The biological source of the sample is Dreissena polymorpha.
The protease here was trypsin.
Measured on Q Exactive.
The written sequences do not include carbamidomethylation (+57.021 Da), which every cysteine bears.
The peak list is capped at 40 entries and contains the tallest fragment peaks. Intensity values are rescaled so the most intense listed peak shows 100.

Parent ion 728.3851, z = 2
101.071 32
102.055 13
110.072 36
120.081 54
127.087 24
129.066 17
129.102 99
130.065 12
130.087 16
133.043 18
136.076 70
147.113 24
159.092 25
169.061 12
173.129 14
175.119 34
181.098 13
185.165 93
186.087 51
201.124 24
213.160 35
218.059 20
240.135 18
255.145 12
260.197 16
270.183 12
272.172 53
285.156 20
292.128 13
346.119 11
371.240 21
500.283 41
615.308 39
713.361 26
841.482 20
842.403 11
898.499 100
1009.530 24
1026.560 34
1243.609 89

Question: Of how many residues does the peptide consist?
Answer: Its length is 13 residues.

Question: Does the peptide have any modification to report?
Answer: None.

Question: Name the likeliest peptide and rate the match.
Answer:
1. LVGCQGLLDEVPR (confidence 0.99)

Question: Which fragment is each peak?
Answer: [(101.071, "imm Q"), (102.055, "imm E"), (133.043, "imm C(cam)"), (175.119, "y1"), (185.165, "a2"), (186.087, "int(QG)"), (213.160, "b2"), (218.059, "int(GC)"), (255.145, "y2-NH3"), (270.183, "b3"), (272.172, "y2"), (346.119, "int(GCQ)"), (371.240, "y3"), (500.283, "y4"), (615.308, "y5"), (841.482, "y7"), (898.499, "y8"), (1009.530, "y9-NH3"), (1026.560, "y9"), (1243.609, "y11")]

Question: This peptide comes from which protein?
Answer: protein kinase C (DPMN_157110, A0A9D4EHH7), residues 319 to 331.

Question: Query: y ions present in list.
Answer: y1, y2, y3, y4, y5, y7, y8, y9 and y11.